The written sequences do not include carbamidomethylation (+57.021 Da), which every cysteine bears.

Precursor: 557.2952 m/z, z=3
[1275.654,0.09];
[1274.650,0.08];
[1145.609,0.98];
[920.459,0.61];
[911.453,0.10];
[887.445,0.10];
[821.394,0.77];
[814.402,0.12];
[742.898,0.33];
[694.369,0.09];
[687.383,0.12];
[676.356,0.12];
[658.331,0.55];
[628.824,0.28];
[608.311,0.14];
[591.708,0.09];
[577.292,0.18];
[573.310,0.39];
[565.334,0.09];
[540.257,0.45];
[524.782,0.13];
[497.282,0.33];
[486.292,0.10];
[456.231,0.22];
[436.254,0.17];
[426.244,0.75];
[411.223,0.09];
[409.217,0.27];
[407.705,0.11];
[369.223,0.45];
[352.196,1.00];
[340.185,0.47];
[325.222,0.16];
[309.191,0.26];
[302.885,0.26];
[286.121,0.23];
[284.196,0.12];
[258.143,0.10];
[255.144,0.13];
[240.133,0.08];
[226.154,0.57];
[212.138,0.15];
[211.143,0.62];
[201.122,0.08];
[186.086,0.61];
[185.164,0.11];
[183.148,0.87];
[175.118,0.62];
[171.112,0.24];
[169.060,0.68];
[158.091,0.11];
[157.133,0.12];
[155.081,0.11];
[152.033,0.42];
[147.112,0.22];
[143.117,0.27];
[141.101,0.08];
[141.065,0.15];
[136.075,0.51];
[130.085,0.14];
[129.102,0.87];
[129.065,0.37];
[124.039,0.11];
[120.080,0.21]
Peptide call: GQPLEPKVYTMGPPR
Probability correct: 0.99
Elemental formula: C75H120N20O21S
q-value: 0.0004
Neutral mass: 1668.864 Da
Order not shown by the fragments: G1-Q2, T10-M11
Annotated peaks:
352.196 → y3-NH3
1145.609 → y10
183.148 → internal PL-CO
821.394 → y7
426.244 → y4
169.060 → b2-NH3
211.143 → internal PL
175.118 → y1
186.086 → b2
920.459 → y8
226.154 → internal PK
658.331 → y6
136.075 → imm. Y
340.185 → internal PLE
369.223 → y3
540.257 → y5-NH3
573.310 → y10 2+
742.898 → y13 2+
628.824 → y11-H2O 2+
409.217 → y4-NH3
286.121 → internal MGP
325.222 → internal PKV
524.782 → y9 2+
255.144 → a3
155.081 → internal GP
158.091 → a2
1275.654 → y11 iso1
694.369 → y12 2+
565.334 → internal PLEPK
1274.650 → y11

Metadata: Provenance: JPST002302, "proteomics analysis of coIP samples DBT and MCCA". Material from Mus musculus was analysed. Sample conditions: genotype: wild type; treatment: anti-DBT antibody pull-down. The digest was prepared with trypsin. Instrument = Q Exactive; fragmentation = HCD.